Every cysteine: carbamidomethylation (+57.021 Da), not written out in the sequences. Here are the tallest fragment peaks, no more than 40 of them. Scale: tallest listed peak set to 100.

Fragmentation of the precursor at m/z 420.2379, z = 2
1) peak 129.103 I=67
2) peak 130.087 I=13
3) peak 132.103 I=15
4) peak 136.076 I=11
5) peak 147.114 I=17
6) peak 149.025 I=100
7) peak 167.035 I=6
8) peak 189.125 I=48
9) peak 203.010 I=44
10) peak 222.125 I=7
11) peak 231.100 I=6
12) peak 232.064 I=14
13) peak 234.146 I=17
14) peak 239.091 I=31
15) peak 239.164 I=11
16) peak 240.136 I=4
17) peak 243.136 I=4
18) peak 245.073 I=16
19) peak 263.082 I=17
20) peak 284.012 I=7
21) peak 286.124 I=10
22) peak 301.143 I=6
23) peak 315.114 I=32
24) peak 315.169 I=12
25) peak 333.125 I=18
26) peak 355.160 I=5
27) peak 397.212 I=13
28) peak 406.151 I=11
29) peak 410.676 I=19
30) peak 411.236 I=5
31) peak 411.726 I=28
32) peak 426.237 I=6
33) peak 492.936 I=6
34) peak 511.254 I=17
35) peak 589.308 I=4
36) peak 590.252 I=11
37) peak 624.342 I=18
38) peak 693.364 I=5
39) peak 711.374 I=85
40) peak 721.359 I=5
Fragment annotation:
147.114 → y1 +K
234.146 → y2 +S
397.212 → y3 +Y
511.254 → y4 +N
624.342 → y5 +I
711.374 → y6 +S
693.364 → b6
129.103 → y1-H2O
130.087 → y1-NH3
426.237 → b4-NH3
589.308 → b5-NH3
411.236 → p-H2O++
411.726 → p-NH3++
315.169 → SIN internal
136.076 → imm. Y
Best match: KSINYSK
Probability: 0.99
Could also be: none in contention
Theoretical neutral mass: 838.4549 Da
Error: +7.6 ppm
Matched intensity: 41%
Neutral mass: 838.461 Da
Order not fixed by the main ion series: none

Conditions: The sample analysed here came from Homo sapiens. Protein digestion was performed with trypsin. Ions fragmented via HCD.